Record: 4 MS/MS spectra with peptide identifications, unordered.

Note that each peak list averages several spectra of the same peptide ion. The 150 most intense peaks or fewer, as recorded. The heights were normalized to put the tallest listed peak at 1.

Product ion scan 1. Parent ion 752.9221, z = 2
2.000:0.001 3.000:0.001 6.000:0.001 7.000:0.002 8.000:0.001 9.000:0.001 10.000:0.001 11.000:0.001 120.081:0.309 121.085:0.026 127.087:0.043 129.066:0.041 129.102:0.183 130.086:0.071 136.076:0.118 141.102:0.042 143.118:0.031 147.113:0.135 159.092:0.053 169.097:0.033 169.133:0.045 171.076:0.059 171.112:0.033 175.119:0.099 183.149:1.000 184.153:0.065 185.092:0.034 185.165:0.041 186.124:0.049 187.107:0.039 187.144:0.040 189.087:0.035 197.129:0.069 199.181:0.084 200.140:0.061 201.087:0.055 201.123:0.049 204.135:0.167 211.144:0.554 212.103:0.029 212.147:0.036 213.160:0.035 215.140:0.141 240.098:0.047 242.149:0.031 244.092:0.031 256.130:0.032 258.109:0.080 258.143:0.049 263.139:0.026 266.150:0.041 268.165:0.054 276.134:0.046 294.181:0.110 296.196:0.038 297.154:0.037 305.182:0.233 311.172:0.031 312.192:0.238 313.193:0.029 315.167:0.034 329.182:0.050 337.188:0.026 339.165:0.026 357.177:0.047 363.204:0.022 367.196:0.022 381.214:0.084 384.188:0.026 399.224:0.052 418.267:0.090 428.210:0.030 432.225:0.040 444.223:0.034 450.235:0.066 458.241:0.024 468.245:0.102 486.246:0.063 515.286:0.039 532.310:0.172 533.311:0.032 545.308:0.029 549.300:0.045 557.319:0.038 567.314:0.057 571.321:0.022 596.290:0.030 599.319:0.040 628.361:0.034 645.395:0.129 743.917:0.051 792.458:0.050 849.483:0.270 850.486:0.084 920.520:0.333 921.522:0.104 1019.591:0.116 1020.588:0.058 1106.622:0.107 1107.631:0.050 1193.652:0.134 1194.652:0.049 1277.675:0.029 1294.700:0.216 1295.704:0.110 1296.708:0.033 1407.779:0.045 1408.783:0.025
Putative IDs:
* PLTSSVAGFLNLTGK - 0.99
Protein: Isoaspartyl dipeptidase (iadA, P39377); Residues: 331-345; Order not fixed by the main ion series: none
Fragment assignments:
- 120.081: immonium F
- 121.085: immonium F 13C
- 129.066: int AG
- 129.102: y(1)-H2O
- 130.086: y(1)-NH3
- 143.118: int VA-CO
- 147.113: y(1)
- 171.076: int TS-H2O
- 171.112: int VA
- 183.149: a(2)
- 184.153: a(2) 13C
- 186.124: y(2)-H2O
- 187.107: y(2)-NH3
- 187.144: int LT-CO
- 189.087: int TS
- 197.129: int LT-H2O
- 204.135: y(2)
- 211.144: b(2)
- 212.147: b(2) 13C
- 215.140: int LT
- 258.143: int SVA
- 276.134: int AGF
- 294.181: b(3)-H2O
- 305.182: y(3)
- 311.172: int NLT-H2O
- 312.192: b(3)
- 313.193: b(3) 13C
- 315.167: int SVAG
- 329.182: int NLT
- 381.214: b(4)-H2O
- 399.224: b(4)
- 418.267: y(4)
- 432.225: int GFLN
- 468.245: b(5)-H2O
- 515.286: y(5)-NH3
- 532.310: y(5)
- 533.311: y(5) 13C
- 567.314: b(6)-H2O
- 628.361: y(6)-NH3
- 645.395: y(6)
- 743.917: p-H2O 2+
- 792.458: y(7)
- 849.483: y(8)
- 850.486: y(8) 13C
- 920.520: y(9)
- 921.522: y(9) 13C
- 1019.591: y(10)
- 1020.588: y(10) 13C
- 1106.622: y(11)
- 1107.631: y(11) 13C
- 1193.652: y(12)
- 1194.652: y(12) 13C
- 1277.675: y(13)-NH3
- 1294.700: y(13)
- 1295.704: y(13) 13C
- 1296.708: y(13) 13C2
- 1407.779: y(14)
- 1408.783: y(14) 13C

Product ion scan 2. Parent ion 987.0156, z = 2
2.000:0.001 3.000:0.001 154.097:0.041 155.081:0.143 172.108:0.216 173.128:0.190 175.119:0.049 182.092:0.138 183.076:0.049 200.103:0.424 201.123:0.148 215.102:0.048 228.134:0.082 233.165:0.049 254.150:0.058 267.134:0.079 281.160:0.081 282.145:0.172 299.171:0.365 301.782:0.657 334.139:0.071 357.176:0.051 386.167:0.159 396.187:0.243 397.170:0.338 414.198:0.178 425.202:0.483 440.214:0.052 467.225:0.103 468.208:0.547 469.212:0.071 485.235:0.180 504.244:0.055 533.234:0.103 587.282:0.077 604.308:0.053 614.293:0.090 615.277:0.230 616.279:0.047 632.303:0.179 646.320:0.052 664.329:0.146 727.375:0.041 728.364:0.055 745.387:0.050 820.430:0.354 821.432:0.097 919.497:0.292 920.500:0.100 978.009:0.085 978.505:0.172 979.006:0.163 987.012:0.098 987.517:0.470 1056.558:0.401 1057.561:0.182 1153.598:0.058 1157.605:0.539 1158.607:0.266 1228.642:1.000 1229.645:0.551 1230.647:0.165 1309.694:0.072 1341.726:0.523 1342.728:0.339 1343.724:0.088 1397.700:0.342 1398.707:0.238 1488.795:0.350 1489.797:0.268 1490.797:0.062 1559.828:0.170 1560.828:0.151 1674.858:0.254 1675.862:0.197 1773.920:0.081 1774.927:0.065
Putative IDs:
* QAVDAFIATHVRPNSVTF - 0.99
Protein: Ribonucleoside-diphosphate reductase 2 subunit alpha (nrdE, P39452); Residues: 39-56; Order not fixed by the main ion series: Q1-A2, P13-V16, T17-F18
Fragment assignments:
- 172.108: a(2)
- 173.128: int VT-CO
- 182.092: b(2)-H2O
- 183.076: b(2)-NH3
- 200.103: b(2)
- 201.123: int VT
- 215.102: int VD
- 267.134: y(2)
- 281.160: b(3)-H2O
- 282.145: b(3)-NH3
- 299.171: b(3)
- 334.139: int DAF
- 357.176: int AVDA
- 396.187: b(4)-H2O
- 397.170: b(4)-NH3
- 414.198: b(4)
- 467.225: b(5)-H2O
- 468.208: b(5)-NH3
- 469.212: b(5)-NH3 13C
- 485.235: b(5)
- 604.308: a(6)
- 614.293: b(6)-H2O
- 615.277: b(6)-NH3
- 616.279: b(6)-NH3 13C
- 632.303: b(6)
- 646.320: y(6)-H2O
- 664.329: y(6)
- 727.375: b(7)-H2O
- 728.364: b(7)-NH3
- 745.387: b(7)
- 820.430: y(7)
- 821.432: y(7) 13C
- 919.497: y(8)
- 920.500: y(8) 13C
- 978.009: p-H2O 2+
- 978.505: p-NH3 2+
- 979.006: p-NH3 2+ 13C
- 987.012: p 2+
- 1056.558: y(9)
- 1057.561: y(9) 13C
- 1153.598: b(11)
- 1157.605: y(10)
- 1158.607: y(10) 13C
- 1228.642: y(11)
- 1229.645: y(11) 13C
- 1230.647: y(11) 13C2
- 1309.694: b(12)
- 1341.726: y(12)
- 1342.728: y(12) 13C
- 1343.724: y(12) 13C2
- 1488.795: y(13)
- 1489.797: y(13) 13C
- 1490.797: y(13) 13C2
- 1559.828: y(14)
- 1560.828: y(14) 13C
- 1674.858: y(15)
- 1675.862: y(15) 13C
- 1773.920: y(16)
- 1774.927: y(16) 13C

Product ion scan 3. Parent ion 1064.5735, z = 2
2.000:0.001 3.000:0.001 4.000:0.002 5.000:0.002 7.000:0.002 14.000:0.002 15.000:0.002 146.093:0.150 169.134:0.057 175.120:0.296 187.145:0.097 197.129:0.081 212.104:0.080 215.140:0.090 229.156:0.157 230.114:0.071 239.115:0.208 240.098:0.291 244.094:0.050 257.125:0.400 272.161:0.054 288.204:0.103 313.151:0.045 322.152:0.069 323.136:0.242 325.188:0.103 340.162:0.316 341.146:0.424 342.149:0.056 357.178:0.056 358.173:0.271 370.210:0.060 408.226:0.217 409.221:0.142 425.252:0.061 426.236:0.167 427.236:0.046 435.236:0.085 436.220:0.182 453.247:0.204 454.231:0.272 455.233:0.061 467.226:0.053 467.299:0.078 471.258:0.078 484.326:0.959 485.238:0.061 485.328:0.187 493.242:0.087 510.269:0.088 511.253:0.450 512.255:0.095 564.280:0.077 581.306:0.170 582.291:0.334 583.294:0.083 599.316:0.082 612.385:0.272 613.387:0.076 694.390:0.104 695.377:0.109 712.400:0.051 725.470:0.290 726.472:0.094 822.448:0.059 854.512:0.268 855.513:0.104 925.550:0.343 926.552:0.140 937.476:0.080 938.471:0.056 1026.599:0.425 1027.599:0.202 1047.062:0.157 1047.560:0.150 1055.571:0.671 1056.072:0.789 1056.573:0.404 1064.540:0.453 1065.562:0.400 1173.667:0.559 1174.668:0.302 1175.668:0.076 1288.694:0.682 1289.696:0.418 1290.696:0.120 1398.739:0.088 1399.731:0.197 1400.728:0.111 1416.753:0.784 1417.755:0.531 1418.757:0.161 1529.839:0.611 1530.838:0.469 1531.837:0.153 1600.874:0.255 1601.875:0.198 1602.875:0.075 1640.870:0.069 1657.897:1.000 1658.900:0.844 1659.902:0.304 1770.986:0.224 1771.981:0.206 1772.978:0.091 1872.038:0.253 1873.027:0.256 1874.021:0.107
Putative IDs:
* QQTIGALQDFTAELQPVLR - 0.99
Order not fixed by the main ion series: P16-V17
Fragment assignments:
- 169.134: int PV-CO
- 175.120: y(1)
- 187.145: int TI-CO
- 197.129: int PV
- 212.104: int QT-H2O
- 215.140: int TI
- 230.114: int QT
- 239.115: b(2)-H2O
- 240.098: b(2)-NH3
- 244.094: int QD
- 257.125: b(2)
- 272.161: int TIG
- 288.204: y(2)
- 325.188: int QPV
- 340.162: b(3)-H2O
- 341.146: b(3)-NH3
- 342.149: b(3)-NH3 13C
- 357.178: int LQD
- 358.173: b(3)
- 370.210: int GALQ
- 453.247: b(4)-H2O
- 454.231: b(4)-NH3
- 455.233: b(4)-NH3 13C
- 467.299: y(4)-NH3
- 471.258: b(4)
- 484.326: y(4)
- 485.328: y(4) 13C
- 510.269: b(5)-H2O
- 511.253: b(5)-NH3
- 512.255: b(5)-NH3 13C
- 581.306: b(6)-H2O
- 582.291: b(6)-NH3
- 583.294: b(6)-NH3 13C
- 599.316: b(6)
- 612.385: y(5)
- 613.387: y(5) 13C
- 694.390: b(7)-H2O
- 695.377: b(7)-NH3
- 712.400: b(7)
- 725.470: y(6)
- 726.472: y(6) 13C
- 822.448: b(8)-H2O
- 854.512: y(7)
- 855.513: y(7) 13C
- 925.550: y(8)
- 926.552: y(8) 13C
- 937.476: b(9)-H2O
- 938.471: b(9)-H2O 13C
- 1026.599: y(9)
- 1027.599: y(9) 13C
- 1055.571: p-H2O 2+
- 1056.072: p-H2O 2+ 13C
- 1056.573: p-H2O 2+ 13C2
- 1173.667: y(10)
- 1174.668: y(10) 13C
- 1175.668: y(10) 13C2
- 1288.694: y(11)
- 1289.696: y(11) 13C
- 1290.696: y(11) 13C2
- 1398.739: y(12)-H2O
- 1399.731: y(12)-NH3
- 1400.728: y(12)-NH3 13C
- 1416.753: y(12)
- 1417.755: y(12) 13C
- 1418.757: y(12) 13C2
- 1529.839: y(13)
- 1530.838: y(13) 13C
- 1531.837: y(13) 13C2
- 1600.874: y(14)
- 1601.875: y(14) 13C
- 1602.875: y(14) 13C2
- 1640.870: y(15)-NH3
- 1657.897: y(15)
- 1658.900: y(15) 13C
- 1659.902: y(15) 13C2
- 1770.986: y(16)
- 1771.981: y(16) 13C
- 1772.978: y(16) 13C2
- 1872.038: y(17)
- 1873.027: y(17) 13C
- 1874.021: y(17) 13C2

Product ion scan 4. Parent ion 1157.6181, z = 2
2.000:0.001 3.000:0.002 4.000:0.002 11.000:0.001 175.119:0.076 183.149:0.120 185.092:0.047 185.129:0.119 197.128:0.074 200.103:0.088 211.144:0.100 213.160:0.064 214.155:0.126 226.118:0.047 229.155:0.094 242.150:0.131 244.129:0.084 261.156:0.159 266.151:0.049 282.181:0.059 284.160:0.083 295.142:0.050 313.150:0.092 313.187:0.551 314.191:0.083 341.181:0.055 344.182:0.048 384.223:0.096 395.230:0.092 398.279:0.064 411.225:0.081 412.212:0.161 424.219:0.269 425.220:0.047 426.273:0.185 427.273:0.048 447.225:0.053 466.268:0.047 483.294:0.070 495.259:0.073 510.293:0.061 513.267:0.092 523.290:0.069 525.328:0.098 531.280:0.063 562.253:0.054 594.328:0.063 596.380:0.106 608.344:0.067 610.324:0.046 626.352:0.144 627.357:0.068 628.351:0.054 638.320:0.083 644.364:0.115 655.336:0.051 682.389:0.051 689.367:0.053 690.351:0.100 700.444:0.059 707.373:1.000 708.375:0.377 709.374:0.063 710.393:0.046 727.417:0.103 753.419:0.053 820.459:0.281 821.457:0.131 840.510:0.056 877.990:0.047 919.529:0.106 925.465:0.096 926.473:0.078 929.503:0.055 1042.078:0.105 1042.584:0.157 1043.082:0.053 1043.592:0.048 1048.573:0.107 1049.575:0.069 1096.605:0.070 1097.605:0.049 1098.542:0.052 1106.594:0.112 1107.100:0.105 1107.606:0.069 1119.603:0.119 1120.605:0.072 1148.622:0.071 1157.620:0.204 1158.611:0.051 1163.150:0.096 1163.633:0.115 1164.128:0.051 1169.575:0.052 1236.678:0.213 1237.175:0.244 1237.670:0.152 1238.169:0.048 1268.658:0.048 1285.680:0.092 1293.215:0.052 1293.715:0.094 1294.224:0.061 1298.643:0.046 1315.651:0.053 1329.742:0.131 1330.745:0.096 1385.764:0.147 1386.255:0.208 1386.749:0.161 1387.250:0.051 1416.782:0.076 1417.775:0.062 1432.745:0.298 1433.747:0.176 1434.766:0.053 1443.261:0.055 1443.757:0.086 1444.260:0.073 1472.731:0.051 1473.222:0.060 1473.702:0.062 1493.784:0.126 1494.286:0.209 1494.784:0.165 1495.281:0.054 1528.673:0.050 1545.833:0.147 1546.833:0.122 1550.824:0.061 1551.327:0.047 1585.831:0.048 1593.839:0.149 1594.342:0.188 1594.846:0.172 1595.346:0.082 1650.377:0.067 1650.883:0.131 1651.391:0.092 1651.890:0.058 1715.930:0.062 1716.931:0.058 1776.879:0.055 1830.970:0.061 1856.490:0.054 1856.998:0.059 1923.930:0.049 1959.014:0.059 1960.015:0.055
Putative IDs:
* Q[+0.9840]IIGADGLIFQDLNDLIEAVR - 0.99
Order not fixed by the main ion series: Q1-I3, G4-A5, G7-L8, Q11-D12, N14-D15, L16-V20
Fragment assignments:
- 175.119: y(1)
- 395.230: b(4)-H2O
- 466.268: b(5)-H2O
- 638.320: b(7)-H2O
- 700.444: y(6)
- 929.503: y(8)
- 1042.584: y(9)
- 1043.592: y(9) 13C
- 1148.622: p-H2O 2+
- 1157.620: p 2+
- 1268.658: y(11)-NH3
- 1285.680: y(11)
- 1385.764: b(13)
- 1386.749: b(13) 13C
- 1432.745: y(12)
- 1433.747: y(12) 13C
- 1434.766: y(12) 13C2
- 1545.833: y(13)
- 1546.833: y(13) 13C
- 1715.930: y(15)
- 1716.931: y(15) 13C
- 1830.970: y(16)
- 1959.014: y(18)
- 1960.015: y(18) 13C

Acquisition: Species sampled: Escherichia coli. The fragmentation method was HCD.